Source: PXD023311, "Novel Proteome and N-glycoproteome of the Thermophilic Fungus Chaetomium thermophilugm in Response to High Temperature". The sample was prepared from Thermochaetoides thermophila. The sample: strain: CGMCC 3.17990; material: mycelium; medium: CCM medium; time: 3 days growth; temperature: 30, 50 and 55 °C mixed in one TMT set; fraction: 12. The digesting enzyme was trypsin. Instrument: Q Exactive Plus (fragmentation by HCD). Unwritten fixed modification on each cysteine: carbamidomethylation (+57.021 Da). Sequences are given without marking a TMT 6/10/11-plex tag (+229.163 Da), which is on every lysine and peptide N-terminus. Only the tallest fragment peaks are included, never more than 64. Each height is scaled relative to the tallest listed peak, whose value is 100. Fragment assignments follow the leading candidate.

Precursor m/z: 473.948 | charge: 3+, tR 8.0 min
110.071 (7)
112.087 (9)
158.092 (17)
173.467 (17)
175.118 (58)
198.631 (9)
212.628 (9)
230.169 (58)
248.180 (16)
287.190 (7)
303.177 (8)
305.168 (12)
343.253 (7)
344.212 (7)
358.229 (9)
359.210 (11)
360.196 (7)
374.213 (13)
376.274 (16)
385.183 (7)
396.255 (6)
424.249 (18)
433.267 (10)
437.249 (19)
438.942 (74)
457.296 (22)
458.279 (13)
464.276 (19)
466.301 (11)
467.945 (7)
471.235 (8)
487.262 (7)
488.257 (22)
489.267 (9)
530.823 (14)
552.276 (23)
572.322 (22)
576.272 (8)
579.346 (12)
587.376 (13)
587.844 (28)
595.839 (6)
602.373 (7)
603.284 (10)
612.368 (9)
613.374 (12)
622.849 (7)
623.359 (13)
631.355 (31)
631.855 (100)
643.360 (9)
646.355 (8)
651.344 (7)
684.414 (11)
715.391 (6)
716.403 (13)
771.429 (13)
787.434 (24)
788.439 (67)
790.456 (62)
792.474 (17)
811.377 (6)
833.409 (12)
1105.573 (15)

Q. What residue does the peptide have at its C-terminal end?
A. Arginine, R.

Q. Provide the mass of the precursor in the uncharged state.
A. Taking the proton mass 1.00728 off the m/z and then multiplying by 3 gives 1418.822 Da.

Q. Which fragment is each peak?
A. 175.118 = y1 +R, 360.196 = y3 +NA, 576.272 = y5 +SE, 833.409 = y8 +SGI, 466.301 = b5++, 530.823 = b6++ +E, 587.844 = b7++ +N, 623.359 = b8++ +A, 158.092 = y1-NH3, 471.235 = y4-H2O, 457.296 = b5-H2O++, 467.945 = parent-H2O+++, 112.087 = imm. R-NH3, 230.169 = intact tag

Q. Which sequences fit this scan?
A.
* KSGISENAR (99%)

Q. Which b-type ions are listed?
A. b5, b6, b7 and b8.

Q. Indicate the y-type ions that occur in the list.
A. y1, y3, y5 and y8.

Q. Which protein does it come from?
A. Integral membrane protein (CTHT_0048780, G0SB39, Chaetomium thermophilum), residues 171 to 179.

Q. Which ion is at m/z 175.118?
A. The peak at m/z 175.118 belongs to y1, i.e. the last residue (R), charge 1+.